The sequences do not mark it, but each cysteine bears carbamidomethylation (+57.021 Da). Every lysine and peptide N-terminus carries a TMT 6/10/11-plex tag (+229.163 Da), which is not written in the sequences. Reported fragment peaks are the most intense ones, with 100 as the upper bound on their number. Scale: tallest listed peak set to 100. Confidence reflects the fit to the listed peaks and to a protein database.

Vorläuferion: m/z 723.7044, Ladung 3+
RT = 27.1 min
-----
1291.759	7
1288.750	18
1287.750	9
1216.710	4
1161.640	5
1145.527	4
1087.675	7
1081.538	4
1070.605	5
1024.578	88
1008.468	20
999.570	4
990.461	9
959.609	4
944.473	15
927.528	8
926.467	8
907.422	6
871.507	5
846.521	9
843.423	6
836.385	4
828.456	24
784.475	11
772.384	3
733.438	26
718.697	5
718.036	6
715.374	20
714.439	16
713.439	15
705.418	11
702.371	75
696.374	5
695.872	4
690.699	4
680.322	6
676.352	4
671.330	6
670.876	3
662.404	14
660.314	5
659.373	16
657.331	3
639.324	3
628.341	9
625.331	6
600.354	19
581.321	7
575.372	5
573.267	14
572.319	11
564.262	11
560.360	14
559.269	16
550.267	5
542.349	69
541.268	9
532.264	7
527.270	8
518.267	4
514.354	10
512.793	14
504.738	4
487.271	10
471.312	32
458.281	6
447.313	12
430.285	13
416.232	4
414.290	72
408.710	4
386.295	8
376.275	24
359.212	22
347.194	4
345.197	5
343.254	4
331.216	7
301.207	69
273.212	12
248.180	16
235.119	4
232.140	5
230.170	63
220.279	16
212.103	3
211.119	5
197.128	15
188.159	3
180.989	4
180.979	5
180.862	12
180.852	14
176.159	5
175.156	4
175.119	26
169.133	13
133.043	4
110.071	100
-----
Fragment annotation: 175.119: y1 | 628.341: y6 | 715.374: y7 | 828.456: y8 | 927.528: y9 | 1024.578: y10 | 512.793: y10²⁺ | 1161.640: y11 | 581.321: y11²⁺ | 359.212: b1 | 458.281: b2 | 676.352: b4 | 836.385: b5 | 907.422: b6 | 1008.468: b7 | 1145.527: b8 | 573.267: b8²⁺ | 671.330: b10²⁺ | 572.319: y11-H2O²⁺ | 772.384: b5-CH4SO | 843.423: b6-CH4SO | 944.473: b7-CH4SO | 990.461: b7-H2O | 564.262: b8-H2O²⁺ | 331.216: a1 | 430.285: a2 | 702.371: precursor-CH4SO³⁺ | 110.071: H immonium | 133.043: C(cam) immonium | 230.170: whole tag
Peptide call: EVM(ox)ACATHPVLSGPAVER [99%]
Modified residues: oxidation on M3
Calculated mass: 2168.0921 Da
Intensity explained: 43%
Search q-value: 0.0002
From protein: Ribose-phosphate pyrophosphokinase (prs, A0A6P1ZM53)

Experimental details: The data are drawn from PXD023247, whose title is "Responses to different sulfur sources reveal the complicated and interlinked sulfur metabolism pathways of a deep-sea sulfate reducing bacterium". organism=Oceanidesulfovibrio marinus. The sample: run type: fraction series; strain: CS1; material: cells. Proteins were cut into peptides with trypsin. Data were collected with HCD fragmentation on Q Exactive Plus.